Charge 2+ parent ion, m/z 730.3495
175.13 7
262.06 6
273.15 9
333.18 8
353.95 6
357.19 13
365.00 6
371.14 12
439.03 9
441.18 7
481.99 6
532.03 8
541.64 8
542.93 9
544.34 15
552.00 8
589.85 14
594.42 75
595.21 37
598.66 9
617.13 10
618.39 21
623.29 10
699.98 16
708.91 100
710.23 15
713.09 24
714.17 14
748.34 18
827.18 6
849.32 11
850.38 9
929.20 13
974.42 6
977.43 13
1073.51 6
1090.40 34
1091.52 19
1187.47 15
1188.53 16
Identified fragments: y1 at 175.13, b3 at 357.19, y5 at 617.13, y8 at 974.42, b9 at 1073.51, b10 at 1188.53
Proposed sequence: VKEEVEEETDPR (fairly confident, 95%)
Error: +0.4 ppm
Intensity explained: 9%
Bonds covered: 6 of 11
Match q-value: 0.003
Measured neutral mass: 1458.684 Da
Residues whose order the peaks leave open: V1-E3, V5-E7, E8-T9

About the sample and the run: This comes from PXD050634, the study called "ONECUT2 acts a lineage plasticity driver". Biological source: Homo sapiens. The sample: treatment: Myc-Trap pull-down (bait ONECUT2-myc); extract: Myc-Trap immunoprecipitate, in-gel tryptic digest. The digesting enzyme was trypsin. Data were collected on Orbitrap Fusion Lumos. MS2 resolution: low (0.5 m/z tolerance).